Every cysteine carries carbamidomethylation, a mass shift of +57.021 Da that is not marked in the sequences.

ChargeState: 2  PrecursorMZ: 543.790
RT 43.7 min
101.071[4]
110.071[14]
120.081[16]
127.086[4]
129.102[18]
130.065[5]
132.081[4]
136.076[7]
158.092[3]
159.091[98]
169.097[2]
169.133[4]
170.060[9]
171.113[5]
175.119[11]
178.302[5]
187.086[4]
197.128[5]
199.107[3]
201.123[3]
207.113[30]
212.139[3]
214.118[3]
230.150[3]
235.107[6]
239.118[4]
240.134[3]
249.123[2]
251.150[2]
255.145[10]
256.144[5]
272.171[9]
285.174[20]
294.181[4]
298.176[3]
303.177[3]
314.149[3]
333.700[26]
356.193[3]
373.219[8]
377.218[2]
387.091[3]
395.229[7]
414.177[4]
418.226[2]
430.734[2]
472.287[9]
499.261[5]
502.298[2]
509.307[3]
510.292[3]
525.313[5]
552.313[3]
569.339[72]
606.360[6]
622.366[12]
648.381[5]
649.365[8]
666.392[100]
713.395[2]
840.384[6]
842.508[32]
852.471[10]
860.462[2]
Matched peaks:
y(1)+ +R 175.119
y(2)+ +P 272.171
y(3)+ +T 373.219
y(4)+ +V 472.287
y(5)+ +P 569.339
y(5)++ 285.174
y(6)+ +P 666.392
y(6)++ 333.700
y(7)+ +W 852.471
b(2)+ +SF 235.107
y(1)-NH3+ 158.092
y(2)-NH3+ 255.145
y(3)-NH3+ 356.193
y(5)-NH3+ 552.313
y(6)-H2O+ 648.381
y(6)-NH3+ 649.365
y(7)-NH3++ 418.226
a(2)+ 207.113
PV-CO internal 169.133
TP-CO internal 171.113
PV internal 197.128
TP internal 199.107
VT internal 201.123
PPV internal 294.181
PVT internal 298.176
PPVT internal 395.229
immonium F 120.081
immonium W 159.091
Plausible peptides:
* SFWPPVTPR - 99%
PTMs: none | Formula: C53H75N13O12 | Backbone bonds with an ion: 7 of 8 | From protein: NIPSNAP domain-containing protein (O3P69_006000, A0AAW0U4B8) | Residues: 167-175 | Observed mass: 1085.565 Da | Residues the ladder does not order: S1-F2

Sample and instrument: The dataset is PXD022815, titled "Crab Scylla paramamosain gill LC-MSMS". Derived from Scylla paramamosain. The proteins were cleaved with trypsin. The mass spectrometer used was Orbitrap Fusion Lumos, with HCD as the fragmentation method.